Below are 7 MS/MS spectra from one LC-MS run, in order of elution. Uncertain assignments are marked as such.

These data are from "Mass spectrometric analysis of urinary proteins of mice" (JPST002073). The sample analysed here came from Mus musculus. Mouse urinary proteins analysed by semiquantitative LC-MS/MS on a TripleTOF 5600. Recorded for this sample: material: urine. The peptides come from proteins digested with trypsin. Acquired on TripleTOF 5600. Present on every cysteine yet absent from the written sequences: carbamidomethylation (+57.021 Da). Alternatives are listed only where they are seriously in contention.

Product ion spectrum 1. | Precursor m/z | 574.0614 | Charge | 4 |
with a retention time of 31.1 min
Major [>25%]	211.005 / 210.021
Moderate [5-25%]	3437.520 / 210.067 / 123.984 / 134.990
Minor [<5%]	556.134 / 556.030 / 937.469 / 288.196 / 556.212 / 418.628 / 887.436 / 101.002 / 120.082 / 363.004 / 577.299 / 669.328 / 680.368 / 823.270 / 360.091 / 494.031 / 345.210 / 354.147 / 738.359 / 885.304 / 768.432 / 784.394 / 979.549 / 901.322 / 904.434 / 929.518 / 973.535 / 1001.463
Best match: none found
Precursor neutral mass: 2292.216 Da

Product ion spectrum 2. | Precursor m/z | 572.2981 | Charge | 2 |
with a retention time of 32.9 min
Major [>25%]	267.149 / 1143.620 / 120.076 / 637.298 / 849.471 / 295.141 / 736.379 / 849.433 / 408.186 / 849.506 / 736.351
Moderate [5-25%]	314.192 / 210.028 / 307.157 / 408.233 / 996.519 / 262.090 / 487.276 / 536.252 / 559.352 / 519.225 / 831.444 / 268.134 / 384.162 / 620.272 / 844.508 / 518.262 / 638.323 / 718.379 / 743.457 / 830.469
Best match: FFIVTQTCK
Match confidence: 99%
PTMs: only the fixed ones; Molecular formula: C53H82N12O14S; Monoisotopic mass: 1142.5794 Da; Bonds covered: 6 of 8; Precursor neutral mass: 1142.582 Da
Peak assignments: 408.186: y3, 536.252: y4, 637.298: y5, 736.379: y6, 996.519: y8, 295.141: b2, 408.233: b3, 519.225: y4-NH3, 620.272: y5-NH3, 831.444: y7-H2O, 718.379: b6-H2O, 267.149: a2

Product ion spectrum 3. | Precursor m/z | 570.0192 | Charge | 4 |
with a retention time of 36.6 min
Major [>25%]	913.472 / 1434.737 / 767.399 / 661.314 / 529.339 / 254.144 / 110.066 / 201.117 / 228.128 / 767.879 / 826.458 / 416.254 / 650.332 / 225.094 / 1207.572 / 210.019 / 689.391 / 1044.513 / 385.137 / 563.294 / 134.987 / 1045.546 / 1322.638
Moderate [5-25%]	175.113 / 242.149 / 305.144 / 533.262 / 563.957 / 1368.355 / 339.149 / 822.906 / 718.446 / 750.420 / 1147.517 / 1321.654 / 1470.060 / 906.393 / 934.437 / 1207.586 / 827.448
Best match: not identified
Precursor neutral mass: 2276.048 Da

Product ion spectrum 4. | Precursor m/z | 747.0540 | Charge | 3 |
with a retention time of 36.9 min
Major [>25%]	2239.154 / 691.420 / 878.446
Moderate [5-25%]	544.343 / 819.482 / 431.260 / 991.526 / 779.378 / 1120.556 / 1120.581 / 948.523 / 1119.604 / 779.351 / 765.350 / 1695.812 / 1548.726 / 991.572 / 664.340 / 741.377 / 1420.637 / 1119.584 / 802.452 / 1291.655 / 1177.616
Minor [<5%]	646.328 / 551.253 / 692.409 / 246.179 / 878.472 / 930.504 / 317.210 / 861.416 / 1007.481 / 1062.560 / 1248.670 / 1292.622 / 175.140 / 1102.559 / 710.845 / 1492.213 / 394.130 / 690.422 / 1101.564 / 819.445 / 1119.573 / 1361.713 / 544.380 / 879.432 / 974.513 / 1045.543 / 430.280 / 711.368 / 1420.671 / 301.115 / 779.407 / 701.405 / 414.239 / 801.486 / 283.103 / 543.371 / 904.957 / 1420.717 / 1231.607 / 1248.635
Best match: NKDGHINVQELGDVM(ox)KQLGK
Match confidence: 50%
Close rivals: NKDGHINVQLEGDVM(ox)KQLGK (5%)
Precursor neutral mass: 2238.140 Da
Peak assignments, assuming the first: 819.482: y7, 991.526: y9, 1361.713: y12, 779.378: b7, 878.446: b8, 1248.635: b11, 1420.671: b13, 710.845: b13^2+, 802.452: y7-NH3, 974.513: y9-NH3, 779.407: y14-NH3^2+, 861.416: b8-NH3, 1231.607: b11-NH3, 741.377: prec-NH3^3+, 2239.154: prec

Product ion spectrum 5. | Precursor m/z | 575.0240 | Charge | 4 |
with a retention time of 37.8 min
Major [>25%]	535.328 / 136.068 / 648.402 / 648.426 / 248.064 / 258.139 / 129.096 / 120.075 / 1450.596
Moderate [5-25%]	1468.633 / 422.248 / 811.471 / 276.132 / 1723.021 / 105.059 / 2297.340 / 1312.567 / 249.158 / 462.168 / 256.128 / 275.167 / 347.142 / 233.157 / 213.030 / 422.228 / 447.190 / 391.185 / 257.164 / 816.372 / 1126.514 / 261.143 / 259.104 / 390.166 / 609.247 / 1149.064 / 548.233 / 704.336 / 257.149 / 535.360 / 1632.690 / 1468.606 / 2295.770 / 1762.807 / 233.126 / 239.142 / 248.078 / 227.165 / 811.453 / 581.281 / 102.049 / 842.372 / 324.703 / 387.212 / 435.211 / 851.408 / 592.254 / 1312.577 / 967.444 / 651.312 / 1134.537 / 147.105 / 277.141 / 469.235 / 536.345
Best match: SCVDFKPYEGESSYIIFQK
Match confidence: 99%
PTMs: only the fixed ones; Molecular formula: C105H153N23O33S; Monoisotopic mass: 2296.0722 Da; Bonds covered: 9 of 18; Precursor neutral mass: 2296.067 Da
Peak assignments: 275.167: y2, 422.248: y3, 535.328: y4, 648.402: y5, 324.703: y5^2+, 811.471: y6, 347.142: b3, 462.168: b4, 592.254: b10^2+, 1312.567: b11, 257.164: y2-H2O, 816.372: b7-H2O, 1468.606: b13-H2O, 390.166: PYE internal, 447.190: PYEG internal

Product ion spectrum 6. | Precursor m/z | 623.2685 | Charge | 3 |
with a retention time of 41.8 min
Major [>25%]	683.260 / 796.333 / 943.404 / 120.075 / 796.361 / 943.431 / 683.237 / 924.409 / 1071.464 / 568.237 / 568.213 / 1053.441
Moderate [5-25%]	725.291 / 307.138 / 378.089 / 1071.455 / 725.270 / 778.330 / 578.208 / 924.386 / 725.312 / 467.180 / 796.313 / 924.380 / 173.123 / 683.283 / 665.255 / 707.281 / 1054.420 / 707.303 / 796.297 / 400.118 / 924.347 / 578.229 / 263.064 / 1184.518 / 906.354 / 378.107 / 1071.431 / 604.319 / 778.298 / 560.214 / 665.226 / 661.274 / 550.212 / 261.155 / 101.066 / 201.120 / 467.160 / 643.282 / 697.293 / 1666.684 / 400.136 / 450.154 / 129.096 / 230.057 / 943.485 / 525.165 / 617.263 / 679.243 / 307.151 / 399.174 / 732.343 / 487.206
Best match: none found
Precursor neutral mass: 1866.784 Da

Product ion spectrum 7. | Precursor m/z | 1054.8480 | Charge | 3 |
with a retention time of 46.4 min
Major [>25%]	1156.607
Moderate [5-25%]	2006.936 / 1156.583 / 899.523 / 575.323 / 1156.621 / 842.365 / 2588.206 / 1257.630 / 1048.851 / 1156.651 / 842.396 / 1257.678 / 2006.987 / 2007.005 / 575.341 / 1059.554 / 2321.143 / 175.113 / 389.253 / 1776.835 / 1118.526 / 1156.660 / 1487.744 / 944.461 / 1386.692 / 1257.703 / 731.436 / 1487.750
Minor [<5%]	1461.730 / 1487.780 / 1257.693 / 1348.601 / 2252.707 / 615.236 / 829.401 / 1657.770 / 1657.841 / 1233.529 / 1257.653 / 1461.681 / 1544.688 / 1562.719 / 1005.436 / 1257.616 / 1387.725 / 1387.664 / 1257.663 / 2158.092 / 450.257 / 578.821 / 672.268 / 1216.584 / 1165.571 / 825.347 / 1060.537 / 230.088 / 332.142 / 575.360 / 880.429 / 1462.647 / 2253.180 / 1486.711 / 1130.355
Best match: GDPGNSSGGIYLDDITLTETPCPAGVWTIR
Match confidence: 99%
PTMs: only the fixed ones; Molecular formula: C137H212N36O48S; Monoisotopic mass: 3161.4975 Da; Bonds covered: 15 of 29; Precursor neutral mass: 3161.522 Da
Peak assignments: 389.253: y3, 575.323: y4, 899.523: y8, 450.257: y8^2+, 1059.554: y9, 1156.583: y10, 1257.630: y11, 1386.692: y12, 1487.744: y13, 2158.092: y19, 2321.143: y20, 615.236: b7, 672.268: b8, 842.365: b10, 1005.436: b11, 1118.526: b12, 1233.529: b13, 1562.719: b16, 1776.835: b18, 2006.936: b20, 2588.206: b26, 1486.711: y28-H2O^2+, 825.347: b10-NH3, 1544.688: b16-H2O, 1657.770: b17-H2O, 1048.851: prec-H2O^3+